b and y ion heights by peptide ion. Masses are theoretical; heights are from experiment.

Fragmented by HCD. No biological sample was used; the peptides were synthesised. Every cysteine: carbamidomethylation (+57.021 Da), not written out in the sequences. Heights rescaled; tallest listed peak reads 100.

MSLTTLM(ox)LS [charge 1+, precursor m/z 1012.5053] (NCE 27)
219.134 : 11 [y2]
332.164 : 14 [b3]
366.169 : 70 [y3]
433.212 : 16 [b4]
479.253 : 37 [y4]
534.259 : 28 [b5]
580.301 : 22 [y5]
647.343 : 47 [b6]
681.349 : 26 [y6]
794.379 : 100 [b7]
907.463 : 55 [b8]

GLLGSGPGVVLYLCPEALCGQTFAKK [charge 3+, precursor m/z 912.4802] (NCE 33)
147.113 : 9 [y1]
171.113 : 54 [b2]
275.208 : 15 [y2]
284.197 : 18 [b3]
341.218 : 12 [b4]
346.245 : 13 [y3]
428.250 : 9 [b5]
470.239 : 6 [y8 2+]
485.272 : 5 [b6]
493.313 : 12 [y4]
526.781 : 4 [y9 2+]
562.300 : 5 [y10 2+]
594.361 : 14 [y5]
626.821 : 3 [y11 2+]
675.348 : 39 [y12 2+]
722.420 : 4 [y6]
738.414 : 6 [b9]
755.363 : 23 [y13 2+]
779.441 : 25 [y7]
811.905 : 7 [y14 2+]
837.483 : 5 [b10]
893.437 : 12 [y15 2+]
939.472 : 37 [y8]
949.979 : 13 [y16 2+]
999.513 : 16 [y17 2+]
1049.047 : 3 [y18 2+]
1052.556 : 22 [y9]
1077.558 : 4 [y19 2+]
1113.630 : 5 [b12]
1123.593 : 21 [y10]
1126.084 : 12 [y20 2+]
1154.595 : 7 [y21 2+]
1198.111 : 2 [y22 2+]
1226.622 : 7 [y23 2+]
1252.635 : 6 [y11]
1349.688 : 100 [y12]
1386.745 : 1 [b14]
1509.719 : 40 [y13]
1622.803 : 21 [y14]
1785.866 : 14 [y15]
1898.950 : 9 [y16]
1998.019 : 4 [y17]

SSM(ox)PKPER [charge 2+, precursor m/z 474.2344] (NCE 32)
175.071 : 10 [b2]
175.119 : 19 [y1]
313.685 : 22 [y5 2+]
322.107 : 3 [b3]
387.202 : 23 [y6 2+]
401.214 : 30 [y3]
430.718 : 10 [y7 2+]
529.309 : 7 [y4]
626.362 : 100 [y5]

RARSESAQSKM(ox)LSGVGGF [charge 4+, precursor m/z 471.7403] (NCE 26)
166.086 : 100 [y1]
223.108 : 35 [y2]
280.129 : 15 [y3]
300.664 : 1 [b5 2+]
344.180 : 1 [b6 2+]
379.198 : 1 [y4]
379.699 : 1 [b7 2+]
416.875 : 1 [b11 3+]
436.219 : 2 [y5]
443.728 : 8 [b8 2+]
454.570 : 4 [b12 3+]
483.581 : 7 [b13 3+]
487.244 : 8 [b9 2+]
502.588 : 27 [b14 3+]
535.611 : 24 [b15 3+]
551.292 : 8 [b10 2+]
554.618 : 15 [b16 3+]
573.625 : 30 [b17 3+]
624.809 : 3 [b11 2+]
681.351 : 3 [b12 2+]
724.867 : 3 [b13 2+]
753.378 : 3 [b14 2+]

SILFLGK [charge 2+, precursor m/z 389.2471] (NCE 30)
147.113 : 21 [y1]
201.123 : 39 [b2]
204.134 : 49 [y2]
289.189 : 2 [y5 2+]
314.207 : 5 [b3]
317.218 : 49 [y3]
464.287 : 40 [y4]
577.371 : 100 [y5]
690.455 : 2 [y6]

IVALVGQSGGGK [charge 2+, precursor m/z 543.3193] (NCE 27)
147.113 : 1 [y1]
204.134 : 1 [y2]
213.160 : 51 [b2]
261.156 : 1 [y3]
284.197 : 50 [b3]
318.177 : 3 [y4]
345.182 : 4 [y8 2+]
397.281 : 21 [b4]
401.725 : 2 [y9 2+]
405.209 : 6 [y5]
437.243 : 4 [y10 2+]
486.777 : 2 [y11 2+]
496.349 : 6 [b5]
533.268 : 4 [y6]
553.371 : 1 [b6]
590.289 : 70 [y7]
681.429 : 1 [b7]
689.358 : 59 [y8]
768.461 : 1 [b8]
802.442 : 25 [y9]
873.479 : 100 [y10]
972.547 : 7 [y11]

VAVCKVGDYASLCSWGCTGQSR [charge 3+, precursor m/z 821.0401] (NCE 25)
171.113 : 19 [b2]
175.119 : 13 [y1]
262.151 : 11 [y2]
270.181 : 8 [b3]
447.231 : 13 [y4]
476.209 : 13 [y8 2+]
519.725 : 9 [y9 2+]
532.266 : 7 [b10 2+]
548.279 : 18 [y5]
599.740 : 14 [y10 2+]
656.282 : 8 [y11 2+]
657.375 : 9 [b6]
708.309 : 21 [y6]
712.339 : 7 [b13 2+]
755.855 : 10 [b14 2+]
765.331 : 100 [y7]
951.410 : 37 [y8]
952.407 : 11 [y17 2+]
992.487 : 8 [b9]
1038.442 : 47 [y9]
1063.524 : 11 [b10]
1150.556 : 11 [b11]
1198.473 : 35 [y10]
1263.640 : 10 [b12]

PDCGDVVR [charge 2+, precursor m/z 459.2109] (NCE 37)
175.119 : 38 [y1]
213.087 : 26 [b2]
274.187 : 8 [y2]
353.171 : 1 [y6 2+]
373.118 : 3 [b3]
373.256 : 45 [y3]
488.283 : 8 [y4]
545.166 : 5 [b5]
545.304 : 34 [y5]
644.234 : 1 [b6]
705.335 : 81 [y6]
820.362 : 100 [y7]

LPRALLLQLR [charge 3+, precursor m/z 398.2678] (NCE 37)
175.119 : 69 [y1]
184.126 : 1 [b3 2+]
211.144 : 1 [b2]
219.645 : 3 [b4 2+]
265.176 : 1 [y4 2+]
276.187 : 2 [b5 2+]
288.203 : 33 [y2]
332.729 : 1 [b6 2+]
367.245 : 17 [b3]
416.262 : 87 [y3]
438.282 : 52 [b4]
491.830 : 7 [y8 2+]
529.346 : 80 [y4]
540.356 : 85 [y9 2+]
551.366 : 100 [b5]
642.430 : 21 [y5]
664.450 : 55 [b6]
755.514 : 8 [y6]
777.535 : 3 [b7]
826.551 : 22 [y7]
905.593 : 2 [b8]